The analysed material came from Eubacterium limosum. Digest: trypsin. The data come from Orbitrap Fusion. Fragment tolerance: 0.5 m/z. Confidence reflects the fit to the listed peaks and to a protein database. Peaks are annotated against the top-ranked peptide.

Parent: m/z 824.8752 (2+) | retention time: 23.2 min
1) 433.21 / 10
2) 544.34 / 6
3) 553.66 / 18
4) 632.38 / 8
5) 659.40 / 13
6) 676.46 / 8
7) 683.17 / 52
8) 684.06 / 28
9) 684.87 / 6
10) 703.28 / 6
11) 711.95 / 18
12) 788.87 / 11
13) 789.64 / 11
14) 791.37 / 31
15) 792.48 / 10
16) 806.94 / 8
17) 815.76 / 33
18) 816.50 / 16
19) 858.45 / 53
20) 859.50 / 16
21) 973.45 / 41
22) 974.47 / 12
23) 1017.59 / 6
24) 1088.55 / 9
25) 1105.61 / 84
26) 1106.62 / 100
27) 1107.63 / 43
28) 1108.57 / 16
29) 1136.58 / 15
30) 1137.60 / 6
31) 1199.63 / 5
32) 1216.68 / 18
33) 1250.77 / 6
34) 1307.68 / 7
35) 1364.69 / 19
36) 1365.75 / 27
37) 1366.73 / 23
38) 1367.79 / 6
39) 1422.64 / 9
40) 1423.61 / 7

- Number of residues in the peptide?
  Its length is 15 residues.

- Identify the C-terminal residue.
  Residue: lysine (K).

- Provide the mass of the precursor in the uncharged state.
  Using (m/z − 1.00728) × 2, the mass is 1647.736 Da.

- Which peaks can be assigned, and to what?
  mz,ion
433.21,y4
544.34,y5-NH3
632.38,y6
659.40,b6-NH3
676.46,b6
711.95,y13^2
791.37,b7
792.48,b7+i
815.76,p-H2O^2
858.45,y8
859.50,y8+i
973.45,y9
974.47,y9+i
1017.59,b9
1088.55,b10
1136.58,y10
1137.60,y10+i
1199.63,b11-NH3
1216.68,b11
1307.68,y12
1422.64,y13
1423.61,y13+i

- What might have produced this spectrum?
  ILDGNYDPEAQGNDK 99%

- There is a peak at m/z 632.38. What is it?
  The signal at m/z 632.38 corresponds to y6, namely the last 6 residues (AQGNDK), charge 1+.

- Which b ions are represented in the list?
  b6, b7, b9, b10 and b11.

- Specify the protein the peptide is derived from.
  histidine kinase (B2M23_06115, A0A0U3FTR4), residues 356 to 370 (shared; other genes: 1).

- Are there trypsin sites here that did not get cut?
  The peptide contains none.